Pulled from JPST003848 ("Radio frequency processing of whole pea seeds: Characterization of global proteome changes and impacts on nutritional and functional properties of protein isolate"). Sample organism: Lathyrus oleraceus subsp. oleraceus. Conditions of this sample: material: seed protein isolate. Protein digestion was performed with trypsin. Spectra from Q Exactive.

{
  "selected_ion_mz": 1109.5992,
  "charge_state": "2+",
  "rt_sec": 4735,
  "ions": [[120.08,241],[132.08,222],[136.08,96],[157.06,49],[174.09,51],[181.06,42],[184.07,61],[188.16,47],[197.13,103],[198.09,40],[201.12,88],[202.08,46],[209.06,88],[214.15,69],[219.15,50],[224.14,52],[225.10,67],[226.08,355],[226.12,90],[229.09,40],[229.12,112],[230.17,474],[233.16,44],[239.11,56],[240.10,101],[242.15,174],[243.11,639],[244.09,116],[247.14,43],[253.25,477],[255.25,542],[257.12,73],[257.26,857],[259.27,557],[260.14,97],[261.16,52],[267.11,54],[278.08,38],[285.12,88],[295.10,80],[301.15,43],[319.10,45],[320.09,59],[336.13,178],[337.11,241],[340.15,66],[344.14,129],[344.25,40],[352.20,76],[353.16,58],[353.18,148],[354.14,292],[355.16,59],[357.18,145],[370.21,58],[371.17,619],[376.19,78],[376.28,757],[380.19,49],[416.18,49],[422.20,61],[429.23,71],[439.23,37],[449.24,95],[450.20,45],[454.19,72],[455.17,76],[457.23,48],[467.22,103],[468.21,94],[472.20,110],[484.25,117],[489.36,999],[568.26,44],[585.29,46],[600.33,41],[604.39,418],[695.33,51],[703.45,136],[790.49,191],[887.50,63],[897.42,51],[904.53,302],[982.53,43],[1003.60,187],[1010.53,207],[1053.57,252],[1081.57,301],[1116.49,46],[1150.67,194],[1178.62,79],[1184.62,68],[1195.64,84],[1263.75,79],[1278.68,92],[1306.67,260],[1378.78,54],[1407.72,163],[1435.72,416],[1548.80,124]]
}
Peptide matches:
1. NQQLQDLDLFVNSVDLK(+229.16) (about even, 50%)
2. NQQLQDLDIFVNSVDIK(+229.16) (about even, 50%)
Precursor neutral mass: 2217.184 Da
Assigned peaks, assuming the first:
| m/z | ion |
|---|---|
| 120.08 | immonium F |
| 225.10 | b2-H2O |
| 226.08 | b2-NH3 |
| 230.17 | cleaved tag |
| 243.11 | b2 |
| 301.15 | int(VNS) |
| 344.14 | int(DLD) |
| 353.16 | b3-H2O |
| 354.14 | b3-NH3 |
| 357.18 | int(LQD) |
| 370.21 | int(QQL) |
| 371.17 | b3 |
| 376.19 | int(DLF) |
| 376.28 | y1 |
| 416.18 | int(NSVD) |
| 457.23 | int(DLDL) |
| 467.22 | b4-NH3 |
| 472.20 | int(QDLD) |
| 484.25 | b4 |
| 489.36 | y2 |
| 604.39 | y3 |
| 703.45 | y4 |
| 790.49 | y5 |
| 887.50 | y6-NH3 |
| 904.53 | y6 |
| 1003.60 | y7 |
| 1150.67 | y8 |
| 1263.75 | y9 |
| 1378.78 | y10 |